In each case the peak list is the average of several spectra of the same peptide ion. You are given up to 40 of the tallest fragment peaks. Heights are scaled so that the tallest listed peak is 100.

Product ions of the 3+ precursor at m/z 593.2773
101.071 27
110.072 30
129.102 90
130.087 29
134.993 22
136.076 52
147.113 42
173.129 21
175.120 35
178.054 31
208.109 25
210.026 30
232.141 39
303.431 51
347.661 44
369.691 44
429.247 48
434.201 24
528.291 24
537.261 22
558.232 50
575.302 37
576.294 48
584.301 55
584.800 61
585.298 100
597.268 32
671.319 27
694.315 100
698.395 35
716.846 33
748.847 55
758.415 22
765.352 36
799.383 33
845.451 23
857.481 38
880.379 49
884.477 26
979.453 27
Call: AHTTM[+15.9949]LQVDAPYSDGR
Confidence: almost certain
Alternatives: none close
Formula: C74H116N22O27S
Theoretical neutral mass: 1776.8101 Da
Explained intensity: 37%
Bonds covered: 10 of 15
Protein's organism: Escherichia coli
Residues whose order the peaks leave open: A1-M5, S13-D14
Annotation:
694.315: y6
136.076: imm(Y)
558.232: b5
880.379: y8
347.661: y6 2+
232.141: y2
765.352: y7
175.120: y1
799.383: b7
597.268: y5
110.072: imm(H)
979.453: y9
671.319: b6
101.071: imm(Q)
434.201: y4

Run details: The sample was prepared from Escherichia coli. Fragmentation by HCD.